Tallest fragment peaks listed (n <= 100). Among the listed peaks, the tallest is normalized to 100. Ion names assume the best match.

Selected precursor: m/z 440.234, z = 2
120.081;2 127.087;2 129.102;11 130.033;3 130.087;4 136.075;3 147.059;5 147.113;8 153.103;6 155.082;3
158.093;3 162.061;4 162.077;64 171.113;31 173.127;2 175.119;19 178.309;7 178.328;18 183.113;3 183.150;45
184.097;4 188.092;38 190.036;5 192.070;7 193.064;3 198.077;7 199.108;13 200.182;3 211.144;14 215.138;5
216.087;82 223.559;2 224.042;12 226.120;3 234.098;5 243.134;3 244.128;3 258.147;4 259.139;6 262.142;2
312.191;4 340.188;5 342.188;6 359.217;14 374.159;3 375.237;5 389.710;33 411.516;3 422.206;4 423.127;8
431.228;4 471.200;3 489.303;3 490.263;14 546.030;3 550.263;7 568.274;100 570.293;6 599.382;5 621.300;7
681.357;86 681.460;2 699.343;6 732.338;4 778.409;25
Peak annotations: Y immonium at 136.075, y1-NH3+ at 158.093, a2+ at 171.113, y1+ at 175.119, PI-CO internal at 183.150, b2+ at 199.108, PI internal at 211.144, IE-CO internal at 215.138, IE internal at 243.134, y2-NH3+ at 259.139, b3+ at 312.191, PIE internal at 340.188, y6++ at 389.710, y3-NH3+ at 422.206, parent-H2O++ at 431.228, y4-H2O+ at 550.263, y4+ at 568.274, y5+ at 681.357, y6+ at 778.409
Leading candidate: TPIEYTR, probability 90%
Theoretical neutral mass: 878.4498 Da
Bond coverage: 4 of 6
Measured neutral mass: 878.453 Da
Order not fixed by the main ion series: E4-T6

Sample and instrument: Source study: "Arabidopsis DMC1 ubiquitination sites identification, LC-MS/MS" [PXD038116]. Experimental condition: organism: Arabidopsis thaliana; material: recombinant DMC1 protein purified from Escherichia coli; treatment: in vitro ubiquitination assay. Digestion: trypsin. These spectra were measured on Orbitrap Fusion Lumos.